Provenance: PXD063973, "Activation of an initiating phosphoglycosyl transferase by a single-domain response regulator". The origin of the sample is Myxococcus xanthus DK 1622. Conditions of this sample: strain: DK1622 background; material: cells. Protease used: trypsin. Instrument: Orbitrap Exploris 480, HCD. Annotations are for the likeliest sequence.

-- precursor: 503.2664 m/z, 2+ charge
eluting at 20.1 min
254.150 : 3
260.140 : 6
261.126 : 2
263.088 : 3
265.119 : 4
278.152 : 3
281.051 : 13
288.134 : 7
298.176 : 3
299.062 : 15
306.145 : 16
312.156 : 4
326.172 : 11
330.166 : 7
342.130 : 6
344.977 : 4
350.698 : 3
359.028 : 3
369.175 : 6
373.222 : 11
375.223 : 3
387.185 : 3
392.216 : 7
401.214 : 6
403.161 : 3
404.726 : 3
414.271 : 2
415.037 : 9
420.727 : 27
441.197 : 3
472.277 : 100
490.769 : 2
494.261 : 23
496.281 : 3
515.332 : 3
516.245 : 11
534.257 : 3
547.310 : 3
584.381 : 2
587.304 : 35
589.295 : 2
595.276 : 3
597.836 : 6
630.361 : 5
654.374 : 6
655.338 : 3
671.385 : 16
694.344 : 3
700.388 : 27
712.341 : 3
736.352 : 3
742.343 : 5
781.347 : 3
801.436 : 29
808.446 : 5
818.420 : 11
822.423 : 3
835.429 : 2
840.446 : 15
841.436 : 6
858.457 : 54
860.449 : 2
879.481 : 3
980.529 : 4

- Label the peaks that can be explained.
  375.223 y3+ | 472.277 y4+ | 587.304 y5+ | 700.388 y6+ | 350.698 y6++ | 801.436 y7+ | 858.457 y8+ | 306.145 b3+ | 534.257 b5+ | 392.216 y7-H2O++ | 840.446 y8-H2O+ | 841.436 y8-NH3+ | 420.727 y8-H2O++ | 288.134 b3-H2O+ | 516.245 b5-H2O+ | 742.343 b7-H2O+ | 278.152 a3+ | 494.261 precursor-H2O++ | 312.156 int. TLD-H2O | 326.172 int. LDP | 330.166 int. TLD | 342.130 int. DPE | 387.185 int. GTLD | 441.197 int. DPEV

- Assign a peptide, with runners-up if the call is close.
  FGTLDPEVK (secure, 99%)